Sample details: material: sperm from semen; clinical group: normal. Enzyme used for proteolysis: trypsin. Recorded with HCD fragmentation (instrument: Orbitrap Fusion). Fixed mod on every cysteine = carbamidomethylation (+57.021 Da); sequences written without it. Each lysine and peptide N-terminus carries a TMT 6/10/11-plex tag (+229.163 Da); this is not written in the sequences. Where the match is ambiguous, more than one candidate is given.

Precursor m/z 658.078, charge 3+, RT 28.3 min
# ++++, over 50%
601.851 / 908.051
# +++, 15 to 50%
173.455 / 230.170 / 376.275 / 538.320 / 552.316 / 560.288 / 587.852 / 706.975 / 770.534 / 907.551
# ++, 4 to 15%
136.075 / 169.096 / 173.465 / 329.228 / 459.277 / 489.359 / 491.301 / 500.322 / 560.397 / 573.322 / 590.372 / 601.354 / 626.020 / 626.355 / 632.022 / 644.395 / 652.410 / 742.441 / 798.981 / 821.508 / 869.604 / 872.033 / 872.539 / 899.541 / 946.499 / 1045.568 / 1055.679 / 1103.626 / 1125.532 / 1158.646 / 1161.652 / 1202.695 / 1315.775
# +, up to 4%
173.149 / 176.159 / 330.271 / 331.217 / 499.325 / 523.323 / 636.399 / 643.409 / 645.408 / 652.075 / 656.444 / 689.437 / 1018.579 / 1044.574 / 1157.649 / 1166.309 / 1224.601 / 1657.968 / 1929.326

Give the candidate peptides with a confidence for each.
TNDKWVIPALK
Confidence in the match: confident

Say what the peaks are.
601.851 [b_6++], 552.316 [b_5++], 770.534 [y_5], 376.275 [y_1], 230.170 [tag ion], 560.288 [b_3], 706.975 [y_8++], 489.359 [y_2], 560.397 [y_3], 459.277 [b_4++], 1315.775 [b_7], 1202.695 [b_6], 742.441 [b_9++], 329.228 [y_4++], 652.410 [parent-NH3+++], 821.508 [y_10++], 899.541 [b_4-H2O], 1103.626 [b_5], 1055.679 [y_7], 798.981 [b_10++], 169.096 [internal-PA], 869.604 [y_6], 643.409 [internal-KWV], 331.217 [b_1], 652.075 [parent-H2O+++]

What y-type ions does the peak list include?
y1, y2, y3, y4, y5, y6, y7, y8 and y10.

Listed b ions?
b1, b3, b4, b5, b6, b7, b9 and b10.

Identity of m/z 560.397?
Assignment for m/z 560.397: y_3, i.e. the last 3 residues (ALK), charge 1+.

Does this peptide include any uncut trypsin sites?
1 missed, following K4.